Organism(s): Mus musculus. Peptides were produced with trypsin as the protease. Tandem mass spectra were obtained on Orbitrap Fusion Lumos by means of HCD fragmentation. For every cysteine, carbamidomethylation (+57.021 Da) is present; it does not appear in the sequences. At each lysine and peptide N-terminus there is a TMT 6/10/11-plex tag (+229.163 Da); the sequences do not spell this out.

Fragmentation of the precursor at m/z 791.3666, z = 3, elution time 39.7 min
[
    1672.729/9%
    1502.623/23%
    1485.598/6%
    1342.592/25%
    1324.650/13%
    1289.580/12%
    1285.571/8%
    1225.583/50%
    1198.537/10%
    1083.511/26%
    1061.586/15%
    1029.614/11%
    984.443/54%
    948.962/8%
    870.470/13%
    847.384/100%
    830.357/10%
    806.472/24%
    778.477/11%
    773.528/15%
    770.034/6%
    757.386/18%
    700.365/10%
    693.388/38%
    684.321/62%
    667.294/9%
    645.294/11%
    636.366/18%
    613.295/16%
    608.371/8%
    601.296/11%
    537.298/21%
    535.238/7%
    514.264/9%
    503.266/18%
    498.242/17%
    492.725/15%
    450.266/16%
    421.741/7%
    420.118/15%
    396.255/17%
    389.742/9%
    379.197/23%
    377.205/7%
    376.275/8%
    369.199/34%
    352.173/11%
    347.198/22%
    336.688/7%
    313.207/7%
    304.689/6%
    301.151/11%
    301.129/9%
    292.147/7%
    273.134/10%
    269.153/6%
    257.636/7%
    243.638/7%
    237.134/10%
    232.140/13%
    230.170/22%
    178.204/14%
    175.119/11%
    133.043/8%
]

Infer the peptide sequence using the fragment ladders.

The precursor is at m/z 791.3666, its charge is 3+, and its neutral mass is 2371.078 Da.

y-ion series, C-terminus onward, starting at 19.018 (water plus a proton):
y1 175.119: +156.101 = R
y2 232.140: +57.021 = G
y3 369.199: +137.059 = H
y4 498.242: +129.043 = E
y5 684.321: +186.079 = W
y6 847.384: +163.063 = Y
y7 984.443: +137.059 = H
y8 1083.511: +99.068 = V
y9 1198.537: +115.026 = D
y10 1285.571: +87.034 = S
y11 1342.592: +57.021 = G
y12 1502.623: +160.031 = C(+57.02)
y14 1672.729: +170.106 = a mass that would fit A + V, or G + L/I
Step from the last y ion to MH+: 699.36 = a gap that this step does not resolve

Stepping through the b ions from the N-terminus, beginning from a proton (1.007):
b1 377.205: +376.198 = M(+15.99) with the terminal +229.16
b2 514.264: +137.059 = H
b3 601.296: +87.032 = S
b4 700.365: +99.069 = V
b5 757.386: +57.021 = G
b6 870.470: +113.084 = L/I
b(n) 1289.580: +419.110 = a gap that this step does not resolve

Peptide match M(+15.99)HSVGICGSDVHYWEHGR; calc. mass 2371.079 Da. The steps do not tell L from I, so the letters chosen there are not shown by the ladders.

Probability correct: 0.99
Explained peaks: y6 = 847.384, y5 = 684.321, y7 = 984.443, b10-64 = 1225.583, b5-64 = 693.388, y3 = 369.199, y8 = 1083.511, y11 = 1342.592, b6-64 = 806.472, b5(2+) = 379.197, y12 = 1502.623, intact tag = 230.170, b3-64 = 537.298, b4-64 = 636.366, b5 = 757.386, y4 = 498.242, b2-64 = 450.266, CGSD internal = 420.118, y7(2+) = 492.725, y2 = 232.140, b11-64 = 1324.650, b6 = 870.470, b10 = 1289.580, b3(2+) = 301.151, y1 = 175.119, b3 = 601.296, y3-17 = 352.173, b10(2+) = 645.294, b4 = 700.365, VH internal = 237.134, y6-17 = 830.357, y9 = 1198.537, HY-28 internal = 273.134, y14 = 1672.729, b2 = 514.264, HY internal = 301.129, y5-17 = 667.294, y10 = 1285.571, imm. C(cam) = 133.043, b2(2+) = 257.636, b1 = 377.205, b3-18(2+) = 292.147, y12-17 = 1485.598, precursor-64(3+) = 770.034